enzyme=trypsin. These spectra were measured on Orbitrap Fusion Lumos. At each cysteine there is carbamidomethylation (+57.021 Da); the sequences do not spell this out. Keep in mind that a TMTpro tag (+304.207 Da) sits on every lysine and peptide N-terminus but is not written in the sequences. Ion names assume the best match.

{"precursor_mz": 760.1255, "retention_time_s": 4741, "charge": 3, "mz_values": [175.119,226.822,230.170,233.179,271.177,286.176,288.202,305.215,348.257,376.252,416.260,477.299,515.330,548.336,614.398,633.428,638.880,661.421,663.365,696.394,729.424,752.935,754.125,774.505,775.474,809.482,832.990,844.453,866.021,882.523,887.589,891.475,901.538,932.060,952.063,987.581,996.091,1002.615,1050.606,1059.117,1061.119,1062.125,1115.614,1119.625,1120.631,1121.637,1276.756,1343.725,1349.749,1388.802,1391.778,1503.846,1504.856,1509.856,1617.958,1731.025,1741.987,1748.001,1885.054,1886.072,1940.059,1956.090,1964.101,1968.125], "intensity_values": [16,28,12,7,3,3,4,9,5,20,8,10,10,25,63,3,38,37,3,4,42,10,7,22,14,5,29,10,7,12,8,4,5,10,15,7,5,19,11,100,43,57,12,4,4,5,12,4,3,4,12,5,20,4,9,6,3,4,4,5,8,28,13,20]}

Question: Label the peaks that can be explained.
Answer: y1 = 175.119, y2-NH3 = 271.177, int(TAL) = 286.176, y2 = 288.202, intact tag = 305.215, a1 = 348.257, b1 = 376.252, y3 = 416.260, b2 = 477.299, y4 = 515.330, b3 = 548.336, y5 = 614.398, a4 = 633.428, y8^2+ = 638.880, b4 = 661.421, int(DKD) = 663.365, y9^2+ = 696.394, y6 = 729.424, y10^2+ = 752.935, p-H2O^3+ = 754.125, b5 = 774.505, b9^2+ = 775.474, y11^2+ = 809.482, b10^2+ = 832.990, y7 = 844.453, y12^2+ = 866.021, b11^2+ = 882.523, b6 = 887.589, y13^2+ = 901.538, b12^2+ = 932.060, y14^2+ = 952.063, b13-NH3^2+ = 987.581, b13^2+ = 996.091, b7 = 1002.615, y8 = 1276.756, y9 = 1391.778, y10 = 1504.856, y11 = 1617.958, y12 = 1731.025

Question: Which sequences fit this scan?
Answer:
1. ATALILDKDDVVQLR, probability 99%

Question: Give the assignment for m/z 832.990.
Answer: m/z 832.990 is due to b10^2+, that is, the first 10 residues (ATALILDKDD), charge 2+.

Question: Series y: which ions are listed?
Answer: y1, y2, y3, y4, y5, y6, y7, y8, y9, y10, y11, y12, y13 and y14.